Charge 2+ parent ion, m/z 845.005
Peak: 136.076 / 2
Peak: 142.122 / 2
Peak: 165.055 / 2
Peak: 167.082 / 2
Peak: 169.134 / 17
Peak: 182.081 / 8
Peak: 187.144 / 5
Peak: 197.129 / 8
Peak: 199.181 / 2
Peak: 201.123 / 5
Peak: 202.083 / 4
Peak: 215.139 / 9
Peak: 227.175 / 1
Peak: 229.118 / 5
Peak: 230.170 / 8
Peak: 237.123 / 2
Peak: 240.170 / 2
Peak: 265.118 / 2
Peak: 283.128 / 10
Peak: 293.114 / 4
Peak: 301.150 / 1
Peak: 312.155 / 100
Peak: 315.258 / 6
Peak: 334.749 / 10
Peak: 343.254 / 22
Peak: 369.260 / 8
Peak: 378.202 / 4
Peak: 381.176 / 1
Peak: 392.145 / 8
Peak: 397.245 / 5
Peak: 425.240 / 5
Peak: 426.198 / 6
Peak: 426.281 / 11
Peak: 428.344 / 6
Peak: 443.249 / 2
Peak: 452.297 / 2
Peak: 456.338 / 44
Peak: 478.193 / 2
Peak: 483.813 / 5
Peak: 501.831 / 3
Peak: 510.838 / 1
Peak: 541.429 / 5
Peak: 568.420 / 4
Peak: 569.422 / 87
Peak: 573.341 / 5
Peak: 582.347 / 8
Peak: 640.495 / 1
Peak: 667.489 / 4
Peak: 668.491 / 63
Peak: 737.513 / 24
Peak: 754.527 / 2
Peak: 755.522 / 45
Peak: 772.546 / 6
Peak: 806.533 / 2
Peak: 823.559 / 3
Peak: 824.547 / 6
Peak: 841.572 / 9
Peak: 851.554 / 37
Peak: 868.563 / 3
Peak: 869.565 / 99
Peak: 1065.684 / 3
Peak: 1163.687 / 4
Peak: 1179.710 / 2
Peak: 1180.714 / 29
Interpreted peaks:
mz,ion
312.155,int(PVD)
869.565,b6
569.422,b3
668.491,b4
755.522,b5
456.338,b2
851.554,b6-H2O
1180.714,b9
737.513,b5-H2O
343.254,b1
169.134,int(PV-CO)
283.128,y2
841.572,a6
215.139,int(LT)
230.170,cleaved tag
197.129,int(PV)
182.081,y1
428.344,a2
315.258,a1
426.198,int(NPVD)
425.240,int(PVDI)
229.118,int(DI)
187.144,int(LT-CO)
201.123,int(DI-CO)
541.429,a3
378.202,y3-H2O
202.083,int(SN)
1163.687,b9-NH3
1065.684,b8
136.076,imm. Y
443.249,int(DILT)
199.181,int(LI-CO)
265.118,y2-H2O
640.495,a4
227.175,int(LI)
301.150,int(VSN)
Match: [TMT6plex]-LLIVSNPVDILTY - 0.80; else [TMT6plex]-LIIVSNPVDILTY - 0.20
These differ only by I and L, which have the same mass.

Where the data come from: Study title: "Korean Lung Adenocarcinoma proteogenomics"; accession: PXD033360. The biological source of the sample is Homo sapiens. Sample details: material: lung tissue; clinical group: never-smoker lung adenocarcinoma without EGFR or ALK alteration; extract: tryptic peptides, high-pH reversed-phase fraction, global proteome; fraction: 1. Proteins were subjected to digestion with trypsin. The spectra come from Q Exactive, and fragmentation was by HCD.